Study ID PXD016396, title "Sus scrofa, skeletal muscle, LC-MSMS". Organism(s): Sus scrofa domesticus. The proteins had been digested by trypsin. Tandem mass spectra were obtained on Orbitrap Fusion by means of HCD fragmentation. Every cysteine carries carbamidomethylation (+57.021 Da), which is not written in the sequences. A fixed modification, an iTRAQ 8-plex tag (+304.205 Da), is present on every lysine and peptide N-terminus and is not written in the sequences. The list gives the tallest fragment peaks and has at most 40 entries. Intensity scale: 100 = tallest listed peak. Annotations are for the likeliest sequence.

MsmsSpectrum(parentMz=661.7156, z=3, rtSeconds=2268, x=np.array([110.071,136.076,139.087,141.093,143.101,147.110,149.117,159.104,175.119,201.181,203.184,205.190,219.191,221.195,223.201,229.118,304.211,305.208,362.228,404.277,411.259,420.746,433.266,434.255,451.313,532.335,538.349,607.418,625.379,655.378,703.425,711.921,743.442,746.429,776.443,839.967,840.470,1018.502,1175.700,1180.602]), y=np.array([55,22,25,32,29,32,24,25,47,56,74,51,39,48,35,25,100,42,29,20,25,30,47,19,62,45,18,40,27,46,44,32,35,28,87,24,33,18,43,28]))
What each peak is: y2^2 at 304.211, y1 at 175.119, b2 at 433.266, b3 at 532.335, whole tag at 305.208, y2 at 607.418, b1 at 362.228, b5 at 746.429, y4^2 at 411.259
Plausible peptides: {"GAVVDTSLDVDKR": "99%"}
PTMs: only the fixed ones; Theoretical neutral mass: 1982.1258 Da; Error: -0.4 ppm; Backbone bonds with an ion: 7 of 12; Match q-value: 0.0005; Neutral mass: 1982.125 Da; Residues the ladder does not order: V4-D5, T6-D9, V10-D11